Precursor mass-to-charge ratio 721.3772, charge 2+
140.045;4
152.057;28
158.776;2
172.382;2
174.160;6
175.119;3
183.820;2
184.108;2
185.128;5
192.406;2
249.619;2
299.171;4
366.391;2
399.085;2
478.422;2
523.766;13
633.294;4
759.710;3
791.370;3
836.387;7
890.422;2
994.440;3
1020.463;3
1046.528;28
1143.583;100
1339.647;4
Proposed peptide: LANPPLSMQDISR
Est. probability: 90%
Modified residues: none
Formula: C61H104N18O20S
Theoretical neutral mass: 1440.7395 Da
Precursor error: +0.2 ppm
Explained intensity: 67%
Source protein: vesicle-fusing ATPase (vps-4, Q9BL83)
Location: 388-400
Protein's organism: Caenorhabditis elegans
Observed mass: 1440.740 Da
Residues whose order the peaks leave open: L1-A2, P5-L6, S7-S12
Ions assigned: 175.12 y1, 836.39 y7, 1046.53 y9, 523.77 y9++, 1143.58 y10, 185.13 b2, 299.17 b3

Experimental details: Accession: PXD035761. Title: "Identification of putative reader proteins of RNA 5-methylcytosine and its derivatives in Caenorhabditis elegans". Sample source (organism): Caenorhabditis elegans. The sample: material: whole worm lysate, RNA bait pulldown; time: gravid adult; medium: NGM plates with E. coli HB101. Proteins were proteolysed with trypsin. Acquired on Q Exactive. Charge deconvolution was applied to those fragments whose charge was readable.